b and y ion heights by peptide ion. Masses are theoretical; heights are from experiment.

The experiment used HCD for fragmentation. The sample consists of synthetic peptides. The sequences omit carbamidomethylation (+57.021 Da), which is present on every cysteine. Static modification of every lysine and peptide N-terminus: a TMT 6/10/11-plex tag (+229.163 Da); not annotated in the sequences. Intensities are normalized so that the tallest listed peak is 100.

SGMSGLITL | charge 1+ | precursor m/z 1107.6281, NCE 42
233.150	3	y2
317.202	33	b1
346.234	16	y3
374.224	61	b2
505.264	47	b3
592.296	60	b4
649.318	100	b5
734.412	64	y7
762.402	24	b6
875.486	3	b7

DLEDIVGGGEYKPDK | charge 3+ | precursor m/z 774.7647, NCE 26
294.681	1	y3 2+
345.197	18	b1
376.276	69	y1
458.281	10	b2
473.310	12	y4 2+
491.303	1	y2
554.842	50	y5 2+
587.324	14	b3
588.355	62	y3
619.363	5	y6 2+
647.874	8	y7 2+
676.385	15	y8 2+
702.351	59	b4
704.895	41	y9 2+
754.430	34	y10 2+
810.972	96	y11 2+
815.435	21	b5
867.969	100	b12 2+
868.485	88	y12 2+
914.503	19	b6
916.496	3	b13 2+
933.006	14	y13 2+
945.613	4	y4
971.525	6	b7
974.009	77	b14 2+
989.549	22	y14 2+
1028.546	3	b8
1085.568	8	b9
1108.677	3	y5
1214.610	15	b10
1377.674	3	b11
1408.784	4	y9

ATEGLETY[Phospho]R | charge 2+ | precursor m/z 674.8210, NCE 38
175.119	100	y1
301.207	72	b1
402.255	33	b2
418.149	14	y2
519.196	65	y3
531.298	58	b3
588.319	66	b4
648.239	10	y4
701.403	71	b5
761.323	11	y5
818.344	66	y6
830.446	81	b6
931.493	26	b7
947.387	11	y7
1048.435	44	y8
1174.523	29	b8